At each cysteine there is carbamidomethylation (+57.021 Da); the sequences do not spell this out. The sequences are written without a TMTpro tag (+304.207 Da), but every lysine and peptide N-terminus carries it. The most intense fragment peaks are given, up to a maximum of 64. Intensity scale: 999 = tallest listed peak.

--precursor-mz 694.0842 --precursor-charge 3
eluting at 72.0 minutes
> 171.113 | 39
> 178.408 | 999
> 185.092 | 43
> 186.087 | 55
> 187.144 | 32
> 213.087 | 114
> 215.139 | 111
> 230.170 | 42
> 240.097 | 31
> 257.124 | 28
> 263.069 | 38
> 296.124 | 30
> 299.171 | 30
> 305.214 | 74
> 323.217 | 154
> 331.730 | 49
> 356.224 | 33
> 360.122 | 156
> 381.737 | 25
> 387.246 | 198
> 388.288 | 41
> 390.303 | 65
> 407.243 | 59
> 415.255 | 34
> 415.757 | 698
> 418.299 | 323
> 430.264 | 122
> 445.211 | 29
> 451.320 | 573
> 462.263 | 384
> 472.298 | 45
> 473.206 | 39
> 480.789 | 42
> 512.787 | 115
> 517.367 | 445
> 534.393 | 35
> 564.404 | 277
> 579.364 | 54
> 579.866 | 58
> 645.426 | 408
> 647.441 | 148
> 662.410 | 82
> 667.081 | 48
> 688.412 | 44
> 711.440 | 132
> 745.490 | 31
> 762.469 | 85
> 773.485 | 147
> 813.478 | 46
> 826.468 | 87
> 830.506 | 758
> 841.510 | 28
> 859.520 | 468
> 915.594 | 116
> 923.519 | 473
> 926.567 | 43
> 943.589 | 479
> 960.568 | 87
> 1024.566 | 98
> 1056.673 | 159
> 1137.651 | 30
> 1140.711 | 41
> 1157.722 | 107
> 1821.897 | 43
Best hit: LVQQGLLTPDM(+15.99)LK 0.99
PTMs: oxidation on M11
Calculated monoisotopic mass: 2079.2259 Da
Bonds covered: 12 of 12
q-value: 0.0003
From protein: ATP-dependent RNA helicase SUPV3L1, mitochondrial (SUPV3L1, Q8IYB8)
Peak identities: 451.320 y1 | 564.404 y2 | 711.440 y3 | 356.224 y3²⁺ | 826.468 y4 | 923.519 y5 | 462.263 y5²⁺ | 1024.566 y6 | 512.787 y6²⁺ | 1137.651 y7 | 418.299 b1 | 517.367 b2 | 645.426 b3 | 773.485 b4 | 830.506 b5 | 943.589 b6 | 1056.673 b7 | 1157.722 b8 | 647.441 y3-CH4SO | 762.469 y4-CH4SO | 859.520 y5-CH4SO | 430.264 y5-CH4SO²⁺ | 960.568 y6-CH4SO | 480.789 y6-CH4SO²⁺ | 813.478 b5-NH3 | 926.567 b6-NH3 | 390.303 a1 | 745.490 a4 | 915.594 a6 | 688.412 p-NH3³⁺ | 171.113 int. GL | 185.092 int. PD-CO | 186.087 int. QG | 187.144 int. LT-CO | 213.087 int. PD | 215.139 int. LT | 257.124 int. QQ | 263.069 int. DM(+15.99) | 299.171 int. QGL | 360.122 int. PDM(+15.99) | 473.206 int. PDM(+15.99)L | 305.214 tag ion

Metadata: The analysed material came from Homo sapiens. Sample conditions: strain: HCT116; material: cell lysate; extract: soluble fraction after 48-58 °C heat gradient; multiplexed treatments: water control, O-acetyl-ADP-ribose, ADP-ribose, nicotinamide, NAD, AMP (1 mM each). Digestion: trypsin. Acquisition: HCD on Orbitrap Fusion Lumos.